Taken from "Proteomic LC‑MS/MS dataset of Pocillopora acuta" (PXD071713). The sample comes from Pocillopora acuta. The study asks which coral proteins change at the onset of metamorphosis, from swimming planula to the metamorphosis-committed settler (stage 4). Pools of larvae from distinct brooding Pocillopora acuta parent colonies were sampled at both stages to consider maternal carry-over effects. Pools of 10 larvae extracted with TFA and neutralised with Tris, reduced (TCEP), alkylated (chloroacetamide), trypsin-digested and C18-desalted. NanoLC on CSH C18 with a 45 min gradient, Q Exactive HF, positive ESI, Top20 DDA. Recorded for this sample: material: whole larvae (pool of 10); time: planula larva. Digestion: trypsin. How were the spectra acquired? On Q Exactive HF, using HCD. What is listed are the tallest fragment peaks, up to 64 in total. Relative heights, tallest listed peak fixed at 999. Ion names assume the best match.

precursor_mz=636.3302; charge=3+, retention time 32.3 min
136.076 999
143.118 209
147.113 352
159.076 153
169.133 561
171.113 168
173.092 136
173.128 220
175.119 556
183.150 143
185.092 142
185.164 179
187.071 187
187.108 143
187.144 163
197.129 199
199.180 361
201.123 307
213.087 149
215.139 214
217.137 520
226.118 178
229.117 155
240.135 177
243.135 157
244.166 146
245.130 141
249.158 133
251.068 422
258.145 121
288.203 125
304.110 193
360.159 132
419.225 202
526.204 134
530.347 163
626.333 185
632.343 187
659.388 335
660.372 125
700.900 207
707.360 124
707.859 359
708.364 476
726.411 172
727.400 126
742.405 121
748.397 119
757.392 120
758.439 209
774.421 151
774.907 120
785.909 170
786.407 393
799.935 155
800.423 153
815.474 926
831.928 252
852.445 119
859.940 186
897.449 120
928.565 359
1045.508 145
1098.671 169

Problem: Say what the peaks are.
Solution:
175.12 → y1
217.14 → a2
245.13 → b2
360.16 → b3
530.35 → y4
659.39 → y5
700.90 → y14(2+)
758.44 → y6
774.42 → y15(2+)
799.94 → y16-64(2+)
815.47 → y7
831.93 → y16(2+)
897.45 → y17(2+)
928.57 → y8
1098.67 → y10

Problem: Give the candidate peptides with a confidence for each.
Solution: IMDM(ox)GSGTGLLGVELNKR
Certainty: near certain

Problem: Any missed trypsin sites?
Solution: Count: 1. Location: after K17.

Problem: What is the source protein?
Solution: Methyltransferase domain-containing protein (pdam_00023439, A0A3M6TGT5, Pocillopora damicornis), residues 33 to 50; number of other genes with the same peptide: 2.

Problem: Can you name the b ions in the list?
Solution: b2 and b3.